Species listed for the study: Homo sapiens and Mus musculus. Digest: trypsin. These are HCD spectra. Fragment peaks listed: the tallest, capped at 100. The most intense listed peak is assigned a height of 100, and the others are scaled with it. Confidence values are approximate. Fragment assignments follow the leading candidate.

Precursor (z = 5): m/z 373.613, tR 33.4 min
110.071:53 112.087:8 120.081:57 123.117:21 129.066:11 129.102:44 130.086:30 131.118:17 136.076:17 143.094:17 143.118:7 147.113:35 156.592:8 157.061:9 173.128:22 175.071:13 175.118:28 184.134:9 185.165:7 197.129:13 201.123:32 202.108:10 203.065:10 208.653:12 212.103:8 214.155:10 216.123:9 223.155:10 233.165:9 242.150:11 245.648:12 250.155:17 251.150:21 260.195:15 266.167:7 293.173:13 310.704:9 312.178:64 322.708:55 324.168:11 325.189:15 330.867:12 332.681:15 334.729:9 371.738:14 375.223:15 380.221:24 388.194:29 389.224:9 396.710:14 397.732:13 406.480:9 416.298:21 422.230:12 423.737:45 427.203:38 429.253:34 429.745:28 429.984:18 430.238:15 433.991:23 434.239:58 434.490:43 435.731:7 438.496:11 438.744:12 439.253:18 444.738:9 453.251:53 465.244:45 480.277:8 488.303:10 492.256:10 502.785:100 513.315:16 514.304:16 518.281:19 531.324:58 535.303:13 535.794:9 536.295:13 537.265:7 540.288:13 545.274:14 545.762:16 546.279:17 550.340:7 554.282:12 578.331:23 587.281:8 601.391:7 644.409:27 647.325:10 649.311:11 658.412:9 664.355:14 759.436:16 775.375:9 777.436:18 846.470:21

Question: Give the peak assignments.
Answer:
110.07 Imm-H
112.09 Imm-R-NH3
129.10 y1-H2O
130.09 y1-NH3
147.11 y1
208.65 y3²⁺
214.16 a2
242.15 b2
260.20 y2
266.17 y4²⁺
322.71 y5²⁺
380.22 y6²⁺
389.22 b6²⁺
416.30 y3
423.74 y7²⁺
444.74 b7-NH3²⁺
453.25 b7²⁺
480.28 y8²⁺
513.32 y4-H2O
514.30 y4-NH3
531.32 y4
535.30 y9-H2O²⁺
535.79 y9-NH3²⁺
536.30 internal-IRHE
644.41 y5
759.44 y6
777.44 b6
846.47 y7

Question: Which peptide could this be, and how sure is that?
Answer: {"LQIRHEQISDLDRLK": 0.99}
Further peaks fit a co-eluting peptide: HLVDLLDHR, 3+, precursor 373.21. Ions: y1 175.12, b2 251.15, y2 312.18, y3 427.20, b4 465.24, y4 540.29, b5 578.33